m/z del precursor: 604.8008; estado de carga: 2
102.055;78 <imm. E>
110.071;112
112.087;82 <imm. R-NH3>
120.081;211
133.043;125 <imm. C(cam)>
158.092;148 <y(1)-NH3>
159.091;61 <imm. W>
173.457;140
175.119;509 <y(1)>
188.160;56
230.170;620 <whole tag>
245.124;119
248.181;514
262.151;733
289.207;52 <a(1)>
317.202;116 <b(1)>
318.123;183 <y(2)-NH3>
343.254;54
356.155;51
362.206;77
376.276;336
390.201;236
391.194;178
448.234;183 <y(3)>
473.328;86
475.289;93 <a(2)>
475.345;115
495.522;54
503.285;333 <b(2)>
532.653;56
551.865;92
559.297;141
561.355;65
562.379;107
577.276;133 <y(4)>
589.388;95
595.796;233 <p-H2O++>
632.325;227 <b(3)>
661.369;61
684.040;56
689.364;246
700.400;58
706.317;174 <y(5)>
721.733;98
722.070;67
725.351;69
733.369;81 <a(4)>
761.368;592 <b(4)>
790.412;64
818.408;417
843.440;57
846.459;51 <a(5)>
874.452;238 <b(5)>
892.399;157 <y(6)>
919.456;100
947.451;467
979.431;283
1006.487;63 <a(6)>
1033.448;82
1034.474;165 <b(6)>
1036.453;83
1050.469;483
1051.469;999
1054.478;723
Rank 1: [+229.1629]-SWEEIC[+57.0215]R
Posterior probability: 98%
Molecular formula: C49[13C]4H82N13[15N]O16S
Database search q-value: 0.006
Organism: Homo sapiens
Order taken from the database: none

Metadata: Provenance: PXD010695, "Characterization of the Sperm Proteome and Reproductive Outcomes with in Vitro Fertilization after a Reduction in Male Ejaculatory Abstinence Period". Taxon: Homo sapiens. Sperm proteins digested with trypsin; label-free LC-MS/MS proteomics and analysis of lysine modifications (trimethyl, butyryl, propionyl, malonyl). The sample: material: sperm from semen; clinical group: normal. For digestion, trypsin was used. Setup: Orbitrap Fusion, HCD.